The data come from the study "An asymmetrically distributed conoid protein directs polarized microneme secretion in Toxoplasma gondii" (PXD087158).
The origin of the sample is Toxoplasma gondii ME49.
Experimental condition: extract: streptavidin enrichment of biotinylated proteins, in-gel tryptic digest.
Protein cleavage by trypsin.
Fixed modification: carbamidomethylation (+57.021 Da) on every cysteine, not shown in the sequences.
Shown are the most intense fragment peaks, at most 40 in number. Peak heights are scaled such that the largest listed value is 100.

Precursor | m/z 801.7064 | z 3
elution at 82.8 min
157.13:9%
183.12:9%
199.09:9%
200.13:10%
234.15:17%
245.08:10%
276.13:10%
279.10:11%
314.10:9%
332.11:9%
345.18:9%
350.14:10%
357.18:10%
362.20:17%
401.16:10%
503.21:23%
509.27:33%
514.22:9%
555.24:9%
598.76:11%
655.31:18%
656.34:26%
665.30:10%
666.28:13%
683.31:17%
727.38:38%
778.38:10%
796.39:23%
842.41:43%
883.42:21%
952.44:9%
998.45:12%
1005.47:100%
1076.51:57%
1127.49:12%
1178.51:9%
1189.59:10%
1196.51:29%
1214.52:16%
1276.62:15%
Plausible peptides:
1. QVEYYLSDESLAYDAFFQSK, probability 0.99
Formula: C111H155N23O37
Precursor error: +0.8 ppm
Backbone bonds with an ion: 15 of 19
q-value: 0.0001
From protein: HTH La-type RNA-binding domain-containing protein (TGME49_268950, S8G965)
Residues whose order the peaks leave open: Q1-E3, S19-K20
Identified fragments: 234.15 y2 | 245.08 int DE | 276.13 int FQ | 279.10 int YD | 332.11 int SDE | 345.18 y3-NH3 | 350.14 int AYD | 357.18 b3 | 362.20 y3 | 503.21 b4-NH3 | 509.27 y4 | 555.24 int VEYY | 655.31 a5 | 656.34 y5 | 666.28 b5-NH3 | 683.31 b5 | 727.38 y6 | 778.38 b6-H2O | 796.39 b6 | 842.41 y7 | 883.42 b7 | 998.45 b8 | 1005.47 y8 | 1076.51 y9 | 1127.49 b9 | 1189.59 y10 | 1196.51 b10-H2O | 1214.52 b10 | 1276.62 y11